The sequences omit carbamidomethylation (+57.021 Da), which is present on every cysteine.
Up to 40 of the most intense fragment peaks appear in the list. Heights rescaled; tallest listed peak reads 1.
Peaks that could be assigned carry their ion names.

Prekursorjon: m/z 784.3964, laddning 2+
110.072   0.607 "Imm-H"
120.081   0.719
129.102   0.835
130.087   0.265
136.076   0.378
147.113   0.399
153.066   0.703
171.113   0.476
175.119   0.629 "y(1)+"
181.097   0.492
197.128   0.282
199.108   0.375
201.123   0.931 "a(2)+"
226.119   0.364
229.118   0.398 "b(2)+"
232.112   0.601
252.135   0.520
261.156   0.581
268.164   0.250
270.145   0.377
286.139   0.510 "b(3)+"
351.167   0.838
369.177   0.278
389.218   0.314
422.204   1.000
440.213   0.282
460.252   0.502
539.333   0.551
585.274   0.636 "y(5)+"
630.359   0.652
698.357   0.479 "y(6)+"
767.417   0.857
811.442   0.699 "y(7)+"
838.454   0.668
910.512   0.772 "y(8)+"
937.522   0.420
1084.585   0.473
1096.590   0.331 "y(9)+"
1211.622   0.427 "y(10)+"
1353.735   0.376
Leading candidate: DIGAN(+0.98)WVILGHSER
Confidence: 0.99
PTMs: deamidation on N5
Theoretical neutral mass: 1566.7791 Da
Backbone bonds with an ion: 9 of 13
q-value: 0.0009

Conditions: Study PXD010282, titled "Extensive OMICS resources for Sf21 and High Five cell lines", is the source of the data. Organisms in this study: Spodoptera frugiperda and Trichoplusia ni. Recorded for this sample: strain: Sf21; material: cells; extract: tryptic peptides, high pH reversed-phase prefractionated; method: MaxQuant Andromeda peak list, HCD FTMS. Digestion enzyme: trypsin. The peak lists were processed by MaxQuant, which moves fragments of known charge to their 1+ m/z.